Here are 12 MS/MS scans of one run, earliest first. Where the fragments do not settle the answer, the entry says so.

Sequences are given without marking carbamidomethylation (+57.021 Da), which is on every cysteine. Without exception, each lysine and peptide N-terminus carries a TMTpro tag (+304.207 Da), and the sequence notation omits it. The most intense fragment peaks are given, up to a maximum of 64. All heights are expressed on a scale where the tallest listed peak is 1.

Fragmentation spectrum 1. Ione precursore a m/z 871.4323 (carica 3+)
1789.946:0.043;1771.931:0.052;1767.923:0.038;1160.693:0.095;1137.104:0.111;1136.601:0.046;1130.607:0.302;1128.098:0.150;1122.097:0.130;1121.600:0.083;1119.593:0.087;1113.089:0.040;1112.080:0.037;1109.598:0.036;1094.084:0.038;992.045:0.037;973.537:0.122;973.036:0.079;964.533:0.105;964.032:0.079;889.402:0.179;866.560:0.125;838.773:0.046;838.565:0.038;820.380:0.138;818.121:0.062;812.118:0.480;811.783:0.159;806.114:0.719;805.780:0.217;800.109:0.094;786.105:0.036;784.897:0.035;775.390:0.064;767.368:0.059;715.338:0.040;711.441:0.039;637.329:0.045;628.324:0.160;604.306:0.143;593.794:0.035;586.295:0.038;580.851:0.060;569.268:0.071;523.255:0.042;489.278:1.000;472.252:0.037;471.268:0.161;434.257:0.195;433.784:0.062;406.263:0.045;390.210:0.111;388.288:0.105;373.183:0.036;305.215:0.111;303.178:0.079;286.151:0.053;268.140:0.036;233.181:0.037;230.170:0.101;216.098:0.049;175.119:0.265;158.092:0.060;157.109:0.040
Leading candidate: EKPAGS(ph)PIRS(ph)SEDVSQR picked at isotope +1
Match probability: 85%
Runners-up: EKPAGS(ph)PIRSS(ph)EDVSQR picked at isotope +1 (confidence 10%)
The doubt is over which residue is modified.
Cleavages seen: 8 of 16
Order taken from the database: P3-S10, S11-E12
Marked peaks, taking the likeliest candidate: 157.109 = y1-H2O, 158.092 = y1-NH3, 175.119 = y1, 216.098 = int(SQ), 286.151 = y2-NH3, 303.178 = y2, 305.215 = tag ion, 373.183 = y3-NH3, 390.210 = y3, 406.263 = a1, 433.784 = b2²⁺, 434.257 = b1, 471.268 = y4-H2O, 472.252 = y4-NH3, 489.278 = y4, 523.255 = y9-H3PO4²⁺, 580.851 = b6-H3PO4²⁺, 586.295 = y5-H2O, 604.306 = y5, 628.324 = y11-H3PO4²⁺, 715.338 = y6-H2O, 820.380 = y7, 838.565 = a2, 866.560 = b2, 889.402 = y8-H3PO4, 1160.693 = b6-H3PO4

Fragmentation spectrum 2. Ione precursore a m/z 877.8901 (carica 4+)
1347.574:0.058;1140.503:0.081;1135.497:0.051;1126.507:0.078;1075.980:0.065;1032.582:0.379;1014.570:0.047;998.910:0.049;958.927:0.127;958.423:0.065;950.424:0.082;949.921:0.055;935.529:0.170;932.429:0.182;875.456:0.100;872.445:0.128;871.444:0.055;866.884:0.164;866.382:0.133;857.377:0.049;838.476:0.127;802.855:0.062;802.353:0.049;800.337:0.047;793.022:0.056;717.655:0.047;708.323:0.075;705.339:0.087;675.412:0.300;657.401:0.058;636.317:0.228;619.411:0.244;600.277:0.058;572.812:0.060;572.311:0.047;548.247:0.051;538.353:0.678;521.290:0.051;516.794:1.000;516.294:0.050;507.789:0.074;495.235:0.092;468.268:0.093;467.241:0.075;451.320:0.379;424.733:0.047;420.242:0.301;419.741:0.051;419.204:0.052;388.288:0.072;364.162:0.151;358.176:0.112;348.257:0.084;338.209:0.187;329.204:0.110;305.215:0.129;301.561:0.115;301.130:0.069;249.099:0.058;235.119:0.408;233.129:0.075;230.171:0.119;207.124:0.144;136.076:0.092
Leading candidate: DTDSTGS(ph)PDRDGMQPS(ph)PHEPPYHSK picked at isotope +2
Match probability: 35%
Runners-up: DTDS(ph)TGSPDRDGMQPS(ph)PHEPPYHSK picked at isotope +2 (confidence 30%); DTDS(ph)TGS(ph)PDRDGMQPSPHEPPYHSK picked at isotope +2 (confidence 10%); DTDST(ph)GSPDRDGMQPS(ph)PHEPPYHSK picked at isotope +2 (confidence 5%)
The doubt is over which residue is modified.
Marked peaks, taking the likeliest candidate: 136.076 = immonium Y, 207.124 = int(PH-CO), 235.119 = int(PH), 301.130 = int(YH), 305.215 = tag ion, 329.204 = y3-H2O²⁺, 338.209 = y3²⁺, 358.176 = int(PPY), 364.162 = int(PHE), 419.741 = y4²⁺, 420.242 = b1, 451.320 = y1, 468.268 = y5²⁺, 495.235 = int(PPYH), 507.789 = y6-H2O²⁺, 516.794 = y6²⁺, 521.290 = b2, 538.353 = y2, 572.311 = y7-H2O²⁺, 572.812 = y7-H2O²⁺ 13C, 636.317 = b3, 657.401 = y3-H2O, 675.412 = y3, 705.339 = b4-H2O, 838.476 = y4, 935.529 = y5, 1014.570 = y6-H2O, 1032.582 = y6

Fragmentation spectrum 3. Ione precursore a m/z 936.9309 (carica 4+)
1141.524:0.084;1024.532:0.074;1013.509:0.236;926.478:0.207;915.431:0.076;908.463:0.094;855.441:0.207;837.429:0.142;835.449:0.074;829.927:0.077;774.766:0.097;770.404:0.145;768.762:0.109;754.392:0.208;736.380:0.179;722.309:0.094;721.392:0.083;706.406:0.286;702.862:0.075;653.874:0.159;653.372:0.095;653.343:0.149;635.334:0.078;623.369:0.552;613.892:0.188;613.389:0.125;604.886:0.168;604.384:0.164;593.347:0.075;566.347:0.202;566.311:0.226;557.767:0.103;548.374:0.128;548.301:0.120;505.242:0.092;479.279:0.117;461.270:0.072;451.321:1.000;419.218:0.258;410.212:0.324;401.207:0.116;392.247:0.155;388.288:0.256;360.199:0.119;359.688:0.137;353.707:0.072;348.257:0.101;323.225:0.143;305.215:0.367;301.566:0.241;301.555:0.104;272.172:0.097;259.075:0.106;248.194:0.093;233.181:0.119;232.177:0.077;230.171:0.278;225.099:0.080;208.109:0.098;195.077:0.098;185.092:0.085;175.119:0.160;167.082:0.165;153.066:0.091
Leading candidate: SSSSTTASSS(ph)PSTVVHSAHSEAADSTEM(ox)GDK picked at isotope +2
Match probability: 45%
Runners-up: SSSSTTASSSPSTVVHSAHS(ph)EAADSTEM(ox)GDK picked at isotope +2 (confidence 10%); SSSSTTASS(ph)SPSTVVHSAHSEAADSTEM(ox)GDK picked at isotope +2 (confidence 5%); SSSSTTASSSPSTVVHS(ph)AHSEAADSTEM(ox)GDK picked at isotope +2 (confidence 5%)
The doubt is over which residue is modified.
Marked peaks, taking the likeliest candidate: 305.215 = tag ion, 392.247 = b1, 451.321 = y1, 461.270 = b2-H2O, 479.279 = b2, 548.301 = b3-H2O, 566.311 = b3, 566.347 = y2, 623.369 = y3, 635.334 = b4-H2O, 653.343 = b4, 706.406 = y4-CH4SO, 736.380 = b5-H2O, 754.392 = b5, 770.404 = y4, 835.449 = y5-CH4SO, 837.429 = b6-H2O, 855.441 = b6, 908.463 = b7-H2O, 926.478 = b7, 1013.509 = b8

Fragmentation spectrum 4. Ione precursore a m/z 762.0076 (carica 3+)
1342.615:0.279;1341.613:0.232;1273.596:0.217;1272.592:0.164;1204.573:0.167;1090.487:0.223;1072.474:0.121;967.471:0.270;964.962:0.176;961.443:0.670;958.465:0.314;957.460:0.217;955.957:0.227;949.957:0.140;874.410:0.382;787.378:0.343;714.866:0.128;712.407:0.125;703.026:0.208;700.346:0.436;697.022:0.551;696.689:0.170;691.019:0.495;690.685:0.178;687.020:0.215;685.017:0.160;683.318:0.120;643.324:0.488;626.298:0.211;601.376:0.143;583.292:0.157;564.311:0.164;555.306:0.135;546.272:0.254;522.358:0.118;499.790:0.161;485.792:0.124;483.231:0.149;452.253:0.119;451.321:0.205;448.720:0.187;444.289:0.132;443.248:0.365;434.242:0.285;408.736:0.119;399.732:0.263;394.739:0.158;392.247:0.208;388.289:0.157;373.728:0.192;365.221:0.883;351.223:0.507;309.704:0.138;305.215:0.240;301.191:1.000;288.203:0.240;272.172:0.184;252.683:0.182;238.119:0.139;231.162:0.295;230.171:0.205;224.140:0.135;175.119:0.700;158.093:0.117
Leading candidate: RAS(ph)QSSLES(ph)SSGPPCIR picked at isotope +1
Match probability: 15%
Runners-up: RAS(ph)QSSLESS(ph)SGPPCIR picked at isotope +1 (confidence 10%); RAS(ph)QSSLESSS(ph)GPPCIR picked at isotope +1 (confidence 5%)
The doubt is over which residue is modified.
Marked peaks, taking the likeliest candidate: 158.093 = y1-NH3, 175.119 = y1, 231.162 = b1²⁺, 288.203 = y2, 301.191 = b3-H3PO4²⁺, 305.215 = tag ion, 365.221 = b4-H3PO4²⁺, 408.736 = b5-H3PO4²⁺, 448.720 = b5-H2O²⁺, 452.253 = b6-H3PO4²⁺, 601.376 = b3-H3PO4

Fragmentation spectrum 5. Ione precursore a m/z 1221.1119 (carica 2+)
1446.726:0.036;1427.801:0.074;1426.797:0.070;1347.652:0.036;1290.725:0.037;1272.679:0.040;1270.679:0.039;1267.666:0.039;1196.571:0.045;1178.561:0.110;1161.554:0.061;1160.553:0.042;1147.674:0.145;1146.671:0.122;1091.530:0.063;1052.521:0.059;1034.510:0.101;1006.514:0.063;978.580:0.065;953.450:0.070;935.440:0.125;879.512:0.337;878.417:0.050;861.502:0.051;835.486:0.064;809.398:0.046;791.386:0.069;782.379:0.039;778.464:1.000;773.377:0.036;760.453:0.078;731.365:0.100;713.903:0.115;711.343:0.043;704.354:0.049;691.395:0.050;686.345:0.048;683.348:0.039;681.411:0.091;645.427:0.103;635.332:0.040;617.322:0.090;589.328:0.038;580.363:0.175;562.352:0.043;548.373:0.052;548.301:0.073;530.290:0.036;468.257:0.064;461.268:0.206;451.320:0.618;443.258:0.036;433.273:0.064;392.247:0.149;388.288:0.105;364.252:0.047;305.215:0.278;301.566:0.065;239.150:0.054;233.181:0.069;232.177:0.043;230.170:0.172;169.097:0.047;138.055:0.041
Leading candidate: SS(ph)SSSSSGVGSPAVTPTEK picked at isotope +1
Match probability: 35%
Runners-up: SSS(ph)SSSSGVGSPAVTPTEK picked at isotope +1 (confidence 20%); SSSS(ph)SSSGVGSPAVTPTEK picked at isotope +1 (confidence 15%); SSSSS(ph)SSGVGSPAVTPTEK picked at isotope +1 (confidence 10%)
The doubt is over which residue is modified.
Marked peaks, taking the likeliest candidate: 169.097 = int(PA), 305.215 = tag ion, 364.252 = a1, 392.247 = b1, 451.320 = y1, 461.268 = b2-H3PO4, 548.301 = b3-H3PO4, 562.352 = y2-H2O, 580.363 = y2, 635.332 = b4-H3PO4, 681.411 = y3, 760.453 = y4-H2O, 778.464 = y4, 809.398 = b6-H3PO4, 861.502 = y5-H2O, 879.512 = y5, 953.450 = b8-H3PO4, 978.580 = y6, 1052.521 = b9-H3PO4, 1146.671 = y8, 1147.674 = y8 13C, 1196.571 = b11-H3PO4, 1290.725 = y10

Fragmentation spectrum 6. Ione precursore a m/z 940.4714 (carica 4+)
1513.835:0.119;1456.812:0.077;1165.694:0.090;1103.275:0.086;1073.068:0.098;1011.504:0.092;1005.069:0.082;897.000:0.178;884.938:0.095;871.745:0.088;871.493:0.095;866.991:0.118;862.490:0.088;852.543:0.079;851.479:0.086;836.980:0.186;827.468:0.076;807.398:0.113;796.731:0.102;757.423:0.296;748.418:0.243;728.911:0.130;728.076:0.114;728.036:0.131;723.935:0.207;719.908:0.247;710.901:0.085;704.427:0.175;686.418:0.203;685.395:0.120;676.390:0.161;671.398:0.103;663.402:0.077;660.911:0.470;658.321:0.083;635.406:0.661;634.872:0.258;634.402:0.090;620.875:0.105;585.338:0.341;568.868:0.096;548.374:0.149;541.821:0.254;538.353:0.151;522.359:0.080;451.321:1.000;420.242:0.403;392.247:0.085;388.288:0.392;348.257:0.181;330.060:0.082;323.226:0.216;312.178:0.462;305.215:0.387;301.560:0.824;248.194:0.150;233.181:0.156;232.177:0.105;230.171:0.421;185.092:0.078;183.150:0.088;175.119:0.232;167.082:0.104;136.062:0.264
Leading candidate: DKTESVTSGPLS(ph)PEGS(ph)PSKS(ph)PSK
Match probability: 95%
Cleavages seen: 12 of 22
Order taken from the database: T3-E4, P10-L11, S12-S20
Marked peaks: 167.082 = int(PS-H2O), 185.092 = int(PS), 305.215 = tag ion, 392.247 = a1, 420.242 = b1, 451.321 = y1, 538.353 = y2, 541.821 = b4²⁺, 568.868 = y5-H3PO4²⁺, 585.338 = b5²⁺, 634.872 = b6²⁺, 635.406 = y3, 660.911 = y7-H3PO4²⁺, 663.402 = int(KTE), 676.390 = b7-H2O²⁺, 685.395 = b7²⁺, 704.427 = y4-H3PO4, 719.908 = b8-H2O²⁺, 728.911 = b8²⁺, 748.418 = b9-H2O²⁺, 757.423 = b9²⁺, 852.543 = b2, 862.490 = b11²⁺, 897.000 = b12-H3PO4²⁺, 1456.812 = b8, 1513.835 = b9

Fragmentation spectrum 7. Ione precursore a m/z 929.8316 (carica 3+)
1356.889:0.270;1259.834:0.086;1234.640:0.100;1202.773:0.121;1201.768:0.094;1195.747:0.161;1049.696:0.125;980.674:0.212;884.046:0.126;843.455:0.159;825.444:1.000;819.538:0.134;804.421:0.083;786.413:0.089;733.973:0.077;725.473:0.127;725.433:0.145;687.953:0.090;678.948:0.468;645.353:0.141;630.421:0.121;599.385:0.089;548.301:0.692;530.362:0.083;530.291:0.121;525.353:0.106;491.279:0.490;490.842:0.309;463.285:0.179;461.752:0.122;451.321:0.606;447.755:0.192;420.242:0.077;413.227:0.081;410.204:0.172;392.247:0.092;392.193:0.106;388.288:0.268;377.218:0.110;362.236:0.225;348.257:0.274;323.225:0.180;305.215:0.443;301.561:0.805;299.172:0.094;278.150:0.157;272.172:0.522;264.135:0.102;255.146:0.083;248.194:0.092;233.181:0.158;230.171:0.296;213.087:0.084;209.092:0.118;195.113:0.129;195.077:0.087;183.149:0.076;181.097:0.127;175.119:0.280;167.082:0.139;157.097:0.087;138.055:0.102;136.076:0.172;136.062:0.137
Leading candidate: GEGPPT(ph)PPSQPPLS(ph)PKK picked at isotope +1
Match probability: 85%
Runners-up: GEGPPTPPS(ph)QPPLS(ph)PKK picked at isotope +1 (confidence 15%)
The doubt is over which residue is modified.
Cleavages seen: 6 of 16
Order taken from the database: P5-S14, P15-K16
Marked peaks, taking the likeliest candidate: 195.113 = int(PP), 305.215 = tag ion, 362.236 = b1, 410.204 = int(PPSQ), 451.321 = y1, 463.285 = a2, 490.842 = y3²⁺, 491.279 = b2, 525.353 = y4-H3PO4²⁺, 530.291 = b3-H2O, 530.362 = int(PK), 548.301 = b3, 630.421 = y6-H3PO4²⁺, 645.353 = b4, 678.948 = y7-H3PO4²⁺, 825.444 = b6-H3PO4, 980.674 = y3, 1049.696 = y4-H3PO4, 1234.640 = b10-H3PO4, 1259.834 = y6-H3PO4, 1356.889 = y7-H3PO4

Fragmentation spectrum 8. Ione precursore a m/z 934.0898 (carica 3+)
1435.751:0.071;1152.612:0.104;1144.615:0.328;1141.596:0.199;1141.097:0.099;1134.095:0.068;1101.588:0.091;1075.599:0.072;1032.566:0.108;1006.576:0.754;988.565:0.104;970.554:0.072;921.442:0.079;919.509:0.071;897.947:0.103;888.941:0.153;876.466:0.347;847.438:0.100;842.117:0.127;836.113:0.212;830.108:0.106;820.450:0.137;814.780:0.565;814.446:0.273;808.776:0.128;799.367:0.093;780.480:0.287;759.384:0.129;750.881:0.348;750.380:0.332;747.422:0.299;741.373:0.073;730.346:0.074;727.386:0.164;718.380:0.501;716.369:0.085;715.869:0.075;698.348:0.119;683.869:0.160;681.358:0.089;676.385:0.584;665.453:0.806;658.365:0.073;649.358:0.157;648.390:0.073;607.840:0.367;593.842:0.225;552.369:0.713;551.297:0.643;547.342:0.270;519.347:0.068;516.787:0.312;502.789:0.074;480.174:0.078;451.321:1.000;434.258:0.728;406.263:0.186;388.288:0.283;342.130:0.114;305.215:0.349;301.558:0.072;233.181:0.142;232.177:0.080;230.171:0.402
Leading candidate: EIDVDRS(ph)GTMNSY(ph)EMRK picked at isotope +1
Match probability: 20%
Runners-up: EIDVDRS(ph)GT(ph)MN(deam)SYEMRK (confidence 10%)
Marked peaks, taking the likeliest candidate: 305.215 = tag ion, 406.263 = a1, 434.258 = b1, 451.321 = y1, 516.787 = b6²⁺, 519.347 = a2, 547.342 = b2, 551.297 = b7-H3PO4²⁺, 876.466 = b5, 1032.566 = b6, 1101.588 = b7-H3PO4

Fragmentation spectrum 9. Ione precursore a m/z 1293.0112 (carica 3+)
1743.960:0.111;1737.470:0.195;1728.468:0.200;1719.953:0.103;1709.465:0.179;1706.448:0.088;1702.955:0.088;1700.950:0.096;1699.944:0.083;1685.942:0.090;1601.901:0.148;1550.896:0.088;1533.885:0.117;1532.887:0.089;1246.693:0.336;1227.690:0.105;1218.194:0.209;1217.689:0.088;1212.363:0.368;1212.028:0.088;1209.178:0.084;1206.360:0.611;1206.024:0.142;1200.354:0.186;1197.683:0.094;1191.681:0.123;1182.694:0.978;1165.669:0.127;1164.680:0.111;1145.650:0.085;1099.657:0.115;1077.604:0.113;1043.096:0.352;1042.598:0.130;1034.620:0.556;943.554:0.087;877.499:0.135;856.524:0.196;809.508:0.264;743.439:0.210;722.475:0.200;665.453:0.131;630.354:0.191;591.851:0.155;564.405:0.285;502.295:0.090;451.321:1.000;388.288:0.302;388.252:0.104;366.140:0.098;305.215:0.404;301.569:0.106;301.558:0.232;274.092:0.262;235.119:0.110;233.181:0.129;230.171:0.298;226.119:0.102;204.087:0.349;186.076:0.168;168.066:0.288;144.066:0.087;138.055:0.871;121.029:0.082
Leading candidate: M(ox)NQLLSRT(ph)PALS(ph)PQRPLTTQQPQSGTLK picked at isotope +1
Match probability: 70%
Runners-up: M(ox)NQLLS(ph)RTPALS(ph)PQRPLTTQQPQSGTLK picked at isotope +1 (confidence 15%)
The doubt is over which residue is modified.
Marked peaks, taking the likeliest candidate: 305.215 = tag ion, 451.321 = y1, 502.295 = b2-CH4SO, 564.405 = y2, 630.354 = b3-CH4SO, 665.453 = y3, 722.475 = y4, 743.439 = b4-CH4SO, 809.508 = y5, 856.524 = b5-CH4SO, 943.554 = b6-CH4SO, 1034.620 = y7, 1042.598 = y16²⁺, 1043.096 = y16²⁺ 13C, 1099.657 = b7-CH4SO, 1145.650 = b7-H2O, 1217.689 = y20-H3PO4²⁺, 1218.194 = y20-H3PO4²⁺ 13C, 1246.693 = b8-H3PO4, 1685.942 = y13-NH3, 1702.955 = y13

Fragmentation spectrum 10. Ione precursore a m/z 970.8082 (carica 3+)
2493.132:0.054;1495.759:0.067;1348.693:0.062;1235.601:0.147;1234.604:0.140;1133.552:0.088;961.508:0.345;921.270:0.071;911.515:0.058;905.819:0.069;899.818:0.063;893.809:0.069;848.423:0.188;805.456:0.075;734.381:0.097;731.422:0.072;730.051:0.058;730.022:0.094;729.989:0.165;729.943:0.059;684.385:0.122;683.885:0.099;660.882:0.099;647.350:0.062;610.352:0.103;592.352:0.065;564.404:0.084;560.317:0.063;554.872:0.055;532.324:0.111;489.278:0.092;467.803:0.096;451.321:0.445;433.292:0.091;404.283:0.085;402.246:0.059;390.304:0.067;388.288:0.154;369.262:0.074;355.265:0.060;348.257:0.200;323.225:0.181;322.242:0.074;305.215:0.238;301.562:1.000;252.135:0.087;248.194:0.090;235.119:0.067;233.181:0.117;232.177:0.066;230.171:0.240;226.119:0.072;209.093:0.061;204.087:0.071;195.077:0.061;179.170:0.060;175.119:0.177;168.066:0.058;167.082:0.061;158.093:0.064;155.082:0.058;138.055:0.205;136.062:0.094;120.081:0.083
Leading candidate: KQS(ph)ESS(ph)FITGDINSSASLNR picked at isotope +1
Match probability: 55%
Runners-up: KQS(ph)ES(ph)SFITGDINSSASLNR picked at isotope +1 (confidence 45%)
The doubt is over which residue is modified.
Marked peaks, taking the likeliest candidate: 120.081 = immonium F, 158.093 = y1-NH3, 175.119 = y1, 305.215 = tag ion, 369.262 = b1²⁺, 402.246 = y3, 433.292 = b2²⁺, 467.803 = b3-H3PO4²⁺, 489.278 = y4, 532.324 = b4-H3PO4²⁺, 560.317 = y5, 647.350 = y6, 734.381 = y7, 848.423 = y8, 961.508 = y9, 1133.552 = y11, 1234.604 = y12, 1235.601 = y12 13C

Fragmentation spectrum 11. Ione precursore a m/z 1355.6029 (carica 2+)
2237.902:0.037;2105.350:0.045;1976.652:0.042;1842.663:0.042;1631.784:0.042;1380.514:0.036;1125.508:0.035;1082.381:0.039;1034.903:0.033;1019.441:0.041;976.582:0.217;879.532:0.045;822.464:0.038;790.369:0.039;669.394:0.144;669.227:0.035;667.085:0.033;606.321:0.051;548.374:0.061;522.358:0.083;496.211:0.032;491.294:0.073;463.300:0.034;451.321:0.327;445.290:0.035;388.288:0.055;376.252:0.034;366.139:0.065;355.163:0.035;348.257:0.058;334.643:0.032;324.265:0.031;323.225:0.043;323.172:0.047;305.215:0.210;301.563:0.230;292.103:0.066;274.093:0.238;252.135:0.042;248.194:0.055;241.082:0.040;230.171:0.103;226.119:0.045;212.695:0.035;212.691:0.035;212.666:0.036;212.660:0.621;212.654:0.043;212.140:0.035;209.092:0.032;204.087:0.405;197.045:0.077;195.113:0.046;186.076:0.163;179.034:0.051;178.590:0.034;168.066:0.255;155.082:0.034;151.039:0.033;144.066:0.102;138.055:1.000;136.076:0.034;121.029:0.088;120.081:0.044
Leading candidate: WDS(ph)DNDEENEDPPISMK picked at isotope +1
Match probability: 98%
Cleavages seen: 6 of 16
Order taken from the database: S3-D11, P13-I14, S15-M16
Marked peaks: 305.215 = tag ion, 451.321 = y1, 463.300 = a1, 491.294 = b1, 606.321 = b2, 669.394 = y3, 790.369 = b4-H3PO4, 879.532 = y5, 976.582 = y6, 1019.441 = b6-H3PO4

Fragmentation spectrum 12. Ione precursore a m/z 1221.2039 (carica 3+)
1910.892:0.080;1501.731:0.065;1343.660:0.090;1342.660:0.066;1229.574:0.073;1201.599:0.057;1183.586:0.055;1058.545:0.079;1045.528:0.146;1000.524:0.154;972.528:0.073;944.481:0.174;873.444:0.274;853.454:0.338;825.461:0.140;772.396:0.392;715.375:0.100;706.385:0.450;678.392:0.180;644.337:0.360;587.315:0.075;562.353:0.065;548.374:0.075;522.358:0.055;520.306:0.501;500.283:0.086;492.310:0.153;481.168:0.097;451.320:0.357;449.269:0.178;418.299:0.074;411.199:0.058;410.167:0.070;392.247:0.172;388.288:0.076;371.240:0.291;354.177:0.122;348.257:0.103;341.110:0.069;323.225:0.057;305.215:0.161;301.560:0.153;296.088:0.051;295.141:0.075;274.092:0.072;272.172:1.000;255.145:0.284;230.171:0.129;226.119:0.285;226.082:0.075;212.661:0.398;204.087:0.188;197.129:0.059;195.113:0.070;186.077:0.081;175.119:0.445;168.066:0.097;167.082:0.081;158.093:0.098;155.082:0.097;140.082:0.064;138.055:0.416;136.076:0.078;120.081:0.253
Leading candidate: SGAWFFGSGPQQPS(ph)QDGTLS(ph)DTATGAGSEVPR picked at isotope +2
Match probability: 45%
Runners-up: SGAWFFGSGPQQPSQDGT(ph)LS(ph)DTATGAGSEVPR picked at isotope +2 (confidence 40%); SGAWFFGS(ph)GPQQPSQDGTLS(ph)DTATGAGSEVPR picked at isotope +2 (confidence 10%)
The doubt is over which residue is modified.
Marked peaks, taking the likeliest candidate: 120.081 = immonium F, 155.082 = int(GP), 158.093 = y1-NH3, 175.119 = y1, 197.129 = int(VP), 226.119 = int(PQ), 255.145 = y2-NH3, 272.172 = y2, 305.215 = tag ion, 354.177 = int(PQQ), 371.240 = y3, 392.247 = b1, 411.199 = int(GPQQ), 449.269 = b2, 492.310 = a3, 500.283 = y4, 520.306 = b3, 587.315 = y5, 644.337 = y6, 678.392 = a4, 706.385 = b4, 715.375 = y7, 772.396 = y8, 825.461 = a5, 853.454 = b5, 873.444 = y9, 944.481 = y10, 972.528 = a6, 1000.524 = b6, 1045.528 = y11, 1183.586 = b9-H2O, 1201.599 = b9, 1229.574 = y13-H3PO4, 1342.660 = y14-H3PO4, 1343.660 = y14-H3PO4 13C

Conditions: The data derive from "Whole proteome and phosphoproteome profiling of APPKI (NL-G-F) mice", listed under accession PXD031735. Sample origin: Mus musculus. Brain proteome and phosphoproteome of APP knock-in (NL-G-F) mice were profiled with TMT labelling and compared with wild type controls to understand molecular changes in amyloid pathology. The protease used was trypsin. Precursors were fragmented using HCD; instrument: Q Exactive HF.